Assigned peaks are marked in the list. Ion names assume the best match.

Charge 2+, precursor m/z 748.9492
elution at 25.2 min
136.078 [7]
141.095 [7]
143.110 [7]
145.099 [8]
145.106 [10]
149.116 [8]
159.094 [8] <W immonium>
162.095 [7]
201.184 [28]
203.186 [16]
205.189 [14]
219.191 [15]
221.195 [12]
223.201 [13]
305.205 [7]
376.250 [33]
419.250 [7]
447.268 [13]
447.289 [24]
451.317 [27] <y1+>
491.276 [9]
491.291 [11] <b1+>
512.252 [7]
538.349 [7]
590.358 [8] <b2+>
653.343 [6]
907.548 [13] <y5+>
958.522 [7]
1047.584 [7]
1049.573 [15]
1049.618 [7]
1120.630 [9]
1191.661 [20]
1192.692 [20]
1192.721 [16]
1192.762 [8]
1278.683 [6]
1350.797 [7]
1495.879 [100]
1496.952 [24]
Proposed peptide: [iTRAQ8plex]-WVNQTLK[iTRAQ8plex]
Est. probability: 90%
Mods: an iTRAQ 8-plex tag on the N-terminus and an iTRAQ 8-plex tag on K7 | Calculated monoisotopic mass: 1495.8972 Da | Explained intensity: 11% | Cleavages seen: 3 of 6 | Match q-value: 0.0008 | Source protein: Plastin 1 (PLS1, A0ABI7YV17) | Protein's organism: Felis catus

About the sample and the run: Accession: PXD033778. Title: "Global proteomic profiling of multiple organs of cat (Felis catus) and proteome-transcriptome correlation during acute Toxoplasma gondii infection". The sample analysed here came from Felis catus. Recorded for this sample: time: 7 days post-infection. Proteins were cut into peptides with trypsin. MS/MS acquired on TripleTOF 5600.